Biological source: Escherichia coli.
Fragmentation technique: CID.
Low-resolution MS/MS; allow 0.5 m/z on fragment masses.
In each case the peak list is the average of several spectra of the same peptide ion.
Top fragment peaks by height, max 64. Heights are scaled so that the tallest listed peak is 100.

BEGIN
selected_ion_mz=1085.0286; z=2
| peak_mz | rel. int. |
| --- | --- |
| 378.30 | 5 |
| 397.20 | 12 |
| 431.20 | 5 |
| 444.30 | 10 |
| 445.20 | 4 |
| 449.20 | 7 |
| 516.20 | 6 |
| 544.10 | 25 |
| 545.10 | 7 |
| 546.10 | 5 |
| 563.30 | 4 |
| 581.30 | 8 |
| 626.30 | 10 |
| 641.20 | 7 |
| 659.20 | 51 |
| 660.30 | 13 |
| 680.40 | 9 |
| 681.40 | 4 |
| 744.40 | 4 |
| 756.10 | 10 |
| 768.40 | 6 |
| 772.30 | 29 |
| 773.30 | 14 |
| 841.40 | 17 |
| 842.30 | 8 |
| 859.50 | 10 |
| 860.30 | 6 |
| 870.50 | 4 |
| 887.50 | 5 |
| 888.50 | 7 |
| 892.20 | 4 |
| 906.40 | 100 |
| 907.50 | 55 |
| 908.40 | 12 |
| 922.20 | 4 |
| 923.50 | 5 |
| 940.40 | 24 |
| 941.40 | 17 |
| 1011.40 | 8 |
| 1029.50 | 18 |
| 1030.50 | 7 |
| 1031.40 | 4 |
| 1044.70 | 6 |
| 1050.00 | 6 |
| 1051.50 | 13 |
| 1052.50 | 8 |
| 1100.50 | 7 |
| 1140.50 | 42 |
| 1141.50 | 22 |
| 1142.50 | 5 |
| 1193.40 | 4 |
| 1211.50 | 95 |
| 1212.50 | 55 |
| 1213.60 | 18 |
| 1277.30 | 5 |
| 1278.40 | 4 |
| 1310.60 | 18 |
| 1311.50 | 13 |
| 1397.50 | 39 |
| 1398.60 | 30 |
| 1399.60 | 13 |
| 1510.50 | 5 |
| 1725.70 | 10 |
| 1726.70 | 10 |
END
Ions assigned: 444.30 -> y4, 581.30 -> y5, 680.40 -> y6, 906.40 -> y8, 1140.50 -> y10, 1211.50 -> y11, 1310.60 -> y12, 1397.50 -> y13, 756.10 -> y14++, 397.20 -> b4, 544.10 -> b5, 659.20 -> b6, 772.30 -> b7, 859.50 -> b8, 1100.50 -> b11, 1725.70 -> b16, 563.30 -> y5-H2O, 888.50 -> y8-H2O, 1051.50 -> y9-H2O, 641.20 -> b6-H2O, 841.40 -> b8-H2O, 940.40 -> b9-H2O, 1011.40 -> b10-H2O, 516.20 -> a5, 744.40 -> a7, 1029.50 -> b10 or y19++, 445.20 -> y4 isotope, 545.10 -> b5 isotope, 660.30 -> b6 isotope, 681.40 -> y6 isotope, 773.30 -> b7 isotope, 907.50 -> y8 isotope, 941.40 -> b9-H2O isotope, 1141.50 -> y10 isotope, 1212.50 -> y11 isotope, 1311.50 -> y12 isotope, 1398.60 -> y13 isotope, 1726.70 -> b16 isotope
Best match: E(pyro)VADFDISVAAYPEVHPEAK, secure
PTMs: cyclisation to pyroglutamate on E1 | Elemental formula: C99H145N23O32 | Bond coverage: 12 of 19 | Source protein: 5,10-methylenetetrahydrofolate reductase (metF, P0AEZ1) | Location: 141-160 | Species: Escherichia coli